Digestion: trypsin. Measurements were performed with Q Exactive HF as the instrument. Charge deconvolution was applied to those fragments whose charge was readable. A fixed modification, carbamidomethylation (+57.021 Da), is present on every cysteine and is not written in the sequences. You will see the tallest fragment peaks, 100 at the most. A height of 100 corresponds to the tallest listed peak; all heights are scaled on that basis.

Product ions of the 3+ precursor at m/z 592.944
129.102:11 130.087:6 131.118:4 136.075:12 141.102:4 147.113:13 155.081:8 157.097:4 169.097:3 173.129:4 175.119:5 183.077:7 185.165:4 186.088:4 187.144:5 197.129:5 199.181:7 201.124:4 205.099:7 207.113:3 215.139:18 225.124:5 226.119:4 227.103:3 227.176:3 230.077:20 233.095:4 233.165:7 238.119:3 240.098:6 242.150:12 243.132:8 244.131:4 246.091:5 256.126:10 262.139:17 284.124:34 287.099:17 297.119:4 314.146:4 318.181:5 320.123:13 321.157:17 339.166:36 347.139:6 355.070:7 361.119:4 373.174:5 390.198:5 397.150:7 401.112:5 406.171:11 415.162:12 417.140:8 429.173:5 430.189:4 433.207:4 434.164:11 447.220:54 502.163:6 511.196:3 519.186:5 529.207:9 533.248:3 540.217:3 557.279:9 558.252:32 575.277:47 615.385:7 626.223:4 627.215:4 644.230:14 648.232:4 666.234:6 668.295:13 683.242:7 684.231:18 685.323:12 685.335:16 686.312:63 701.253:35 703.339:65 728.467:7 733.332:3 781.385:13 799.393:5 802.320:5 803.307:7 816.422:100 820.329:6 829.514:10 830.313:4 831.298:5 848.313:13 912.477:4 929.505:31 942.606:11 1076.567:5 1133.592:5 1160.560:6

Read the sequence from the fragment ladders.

Precursor: m/z 592.944; charge: 3+; neutral mass: 1775.810 Da.

y ladder, starting at 19.018 for water plus a proton, read from the C-terminus:
y1 147.113: +128.095 = K
y2 262.139: +115.026 = D
y3 390.198: +128.059 = Q
y4 447.220: +57.022 = G
y5 575.277: +128.057 = Q
y6 703.339: +128.062 = Q
y7 816.422: +113.083 = L/I
y8 929.505: +113.083 = L/I
y9 1076.567: +147.062 = F
y10 1133.592: +57.025 = G
From the last y ion to the whole peptide (MH+): 643.23 = a gap, not read here

The b-ion series, read from the N-terminus, with a start of 1.007 (one proton):
b(n) 183.077: +182.070 = a gap, not read here
b(n) 284.124: +101.047 = T
b(n) 415.162: +131.038 = M
b(n) 529.207: +114.045 = N
b(n) 644.230: +115.023 = D
b(n) 701.253: +57.023 = G
b(n) 848.313: +147.060 = F

Result: [182.070 Da]TMNDGFLLQQGQDK, incomplete where a mass is shown. Any L could be I.

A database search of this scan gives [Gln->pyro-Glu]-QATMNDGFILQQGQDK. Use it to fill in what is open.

[Gln->pyro-Glu]-QA weighs 182.069, for the gap of 182.070.
Its calculated mass is 1775.815 Da, and the precursor gives 1775.810.

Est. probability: 99%
Fragment assignments: 147.113 is y1, 262.139 is y2, 390.198 is y3, 447.220 is y4, 575.277 is y5, 703.339 is y6, 816.422 is y7, 929.505 is y8, 1076.567 is y9, 1133.592 is y10, 183.077 is b2, 284.124 is b3, 415.162 is b4, 529.207 is b5, 644.230 is b6, 701.253 is b7, 848.313 is b8, 129.102 is y1-H2O, 130.087 is y1-NH3, 244.131 is y2-H2O, 373.174 is y3-NH3, 430.189 is y4-NH3, 558.252 is y5-NH3, 685.323 is y6-H2O, 686.312 is y6-NH3, 799.393 is y7-NH3, 912.477 is y8-NH3, 397.150 is b4-H2O, 511.196 is b5-H2O, 626.223 is b6-H2O, 683.242 is b7-H2O, 684.231 is b7-NH3, 830.313 is b8-H2O, 831.298 is b8-NH3, 155.081 is a2, 256.126 is a3, 820.329 is a8, 186.088 is internal-QG, 199.181 is internal-IL-CO, 205.099 is internal-GF, 227.176 is internal-IL, 230.077 is internal-ND, 233.095 is internal-TM, 242.150 is internal-LQ, 246.091 is internal-MN, 287.099 is internal-NDG, 314.146 is internal-QQG, 318.181 is internal-GFI, 320.123 is internal-DGF, 347.139 is internal-TMN, 361.119 is internal-MND, 429.173 is internal-QGQD, 433.207 is internal-DGFI, 434.164 is internal-NDGF